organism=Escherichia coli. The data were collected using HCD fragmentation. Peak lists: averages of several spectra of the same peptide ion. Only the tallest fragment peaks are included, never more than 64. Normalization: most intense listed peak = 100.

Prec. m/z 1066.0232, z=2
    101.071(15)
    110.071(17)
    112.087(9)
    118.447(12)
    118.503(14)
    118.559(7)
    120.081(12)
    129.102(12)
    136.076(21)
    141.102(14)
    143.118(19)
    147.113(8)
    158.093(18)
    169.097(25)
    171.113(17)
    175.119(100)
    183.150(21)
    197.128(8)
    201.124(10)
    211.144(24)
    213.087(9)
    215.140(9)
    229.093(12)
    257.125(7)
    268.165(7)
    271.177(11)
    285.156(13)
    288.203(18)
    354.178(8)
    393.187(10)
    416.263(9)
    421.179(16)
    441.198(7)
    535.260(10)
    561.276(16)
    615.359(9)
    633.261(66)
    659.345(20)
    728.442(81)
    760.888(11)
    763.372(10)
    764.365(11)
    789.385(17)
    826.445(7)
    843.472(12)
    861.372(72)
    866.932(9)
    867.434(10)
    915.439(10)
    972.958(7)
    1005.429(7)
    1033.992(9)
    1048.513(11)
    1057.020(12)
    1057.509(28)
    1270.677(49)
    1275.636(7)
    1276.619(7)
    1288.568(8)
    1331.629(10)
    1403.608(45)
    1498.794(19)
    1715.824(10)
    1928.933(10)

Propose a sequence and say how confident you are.
1. GLNNPDLDAAVGEDLAQQLR with a sodium ion in place of a proton (+21.982 Da) (unlocalised) (confidence 99%)

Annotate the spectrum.
imm(Q) 101.07
imm(R-NH3) 112.09
a2 143.12
y1-NH3 158.09
b2 171.11
y1 175.12
int NN 229.09
int QQ 257.13
y2-NH3 271.18
b3 285.16
y2 288.20
y3 416.26
y5 615.36
b6 633.26
y6 728.44
y7-NH3 826.45
y7 843.47
b8 861.37
y16²⁺ 866.93
y16²⁺ M+1 867.43
y17-NH3²⁺ 915.44
prec-H2O²⁺ 1057.02
prec-NH3²⁺ 1057.51
y12 1270.68
b13 1288.57
b14 1403.61
y14 1498.79

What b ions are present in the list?
b2, b3, b6, b8, b13 and b14.

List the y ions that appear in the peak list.
y1, y2, y3, y5, y6, y7, y12, y14 and y16.

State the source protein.
Peptide chain release factor RF3 (prfC, P0A7I4), residues 209 to 228.